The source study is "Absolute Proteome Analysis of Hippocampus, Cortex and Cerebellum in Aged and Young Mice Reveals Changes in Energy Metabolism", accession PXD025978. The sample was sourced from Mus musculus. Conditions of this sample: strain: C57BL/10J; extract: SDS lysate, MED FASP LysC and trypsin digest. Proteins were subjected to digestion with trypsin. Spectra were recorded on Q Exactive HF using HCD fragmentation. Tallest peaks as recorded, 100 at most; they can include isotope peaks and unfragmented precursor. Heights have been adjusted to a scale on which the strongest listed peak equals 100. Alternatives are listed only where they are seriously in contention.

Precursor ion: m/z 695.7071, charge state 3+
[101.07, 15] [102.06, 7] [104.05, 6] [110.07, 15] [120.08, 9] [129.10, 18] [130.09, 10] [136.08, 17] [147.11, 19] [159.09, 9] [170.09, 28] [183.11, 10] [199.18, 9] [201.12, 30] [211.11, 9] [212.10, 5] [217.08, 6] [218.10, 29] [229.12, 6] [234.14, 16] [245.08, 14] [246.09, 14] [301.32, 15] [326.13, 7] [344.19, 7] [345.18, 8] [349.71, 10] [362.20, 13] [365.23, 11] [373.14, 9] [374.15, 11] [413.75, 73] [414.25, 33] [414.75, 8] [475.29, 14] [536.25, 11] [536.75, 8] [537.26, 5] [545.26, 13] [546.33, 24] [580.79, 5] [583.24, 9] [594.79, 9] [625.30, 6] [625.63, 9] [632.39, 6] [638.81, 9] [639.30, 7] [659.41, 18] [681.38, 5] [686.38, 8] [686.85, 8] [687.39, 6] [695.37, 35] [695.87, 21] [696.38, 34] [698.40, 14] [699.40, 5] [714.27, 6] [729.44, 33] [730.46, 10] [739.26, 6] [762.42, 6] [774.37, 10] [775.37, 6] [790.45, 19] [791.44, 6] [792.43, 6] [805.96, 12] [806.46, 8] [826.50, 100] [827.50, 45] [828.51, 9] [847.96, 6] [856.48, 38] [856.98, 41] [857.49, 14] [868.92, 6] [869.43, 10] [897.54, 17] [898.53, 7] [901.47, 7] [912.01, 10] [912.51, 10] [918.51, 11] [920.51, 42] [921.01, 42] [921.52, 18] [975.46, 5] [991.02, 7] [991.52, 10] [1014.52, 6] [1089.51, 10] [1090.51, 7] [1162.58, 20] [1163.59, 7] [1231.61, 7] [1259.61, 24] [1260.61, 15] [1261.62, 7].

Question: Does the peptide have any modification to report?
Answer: No modification to report.

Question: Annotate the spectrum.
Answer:
101.07  Q immonium
104.05  M immonium
129.10  y1-H2O
130.09  y1-NH3
147.11  y1
183.11  LS-H2O internal
201.12  LS internal
218.10  a2
246.09  b2
365.23  y6++
374.15  b3
413.75  y7++
414.25  y7++ M+1
414.75  y7++ M+2
536.25  b10-H2O++
536.75  b10-H2O++ M+1
537.26  b10-H2O++ M+2
545.26  b10++
594.79  b11++
632.39  y5
729.44  y6
805.96  y15++
806.46  y15++ M+1
826.50  y7
827.50  y7 M+1
828.51  y7 M+2
847.96  y16-NH3++
856.48  y16++
856.98  y16++ M+1
857.49  y16++ M+2
897.54  y8
912.01  y17-NH3++
912.51  y17-NH3++ M+1
920.51  y17++
921.01  y17++ M+1
921.52  y17++ M+2
975.46  b9
1089.51  b10
1090.51  b10 M+1
1231.61  a12
1259.61  b12
1260.61  b12 M+1
1261.62  b12 M+2

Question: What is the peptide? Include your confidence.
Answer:
#1 NMQTSGRLSNVAPPCILRK (99%)

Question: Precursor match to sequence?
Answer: theoretical_mz=695.7067; error=+0.6 ppm.

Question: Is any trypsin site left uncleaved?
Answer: Yes, 2: after R7 and R18.

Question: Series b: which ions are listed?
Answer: b2, b3, b9, b10, b11 and b12.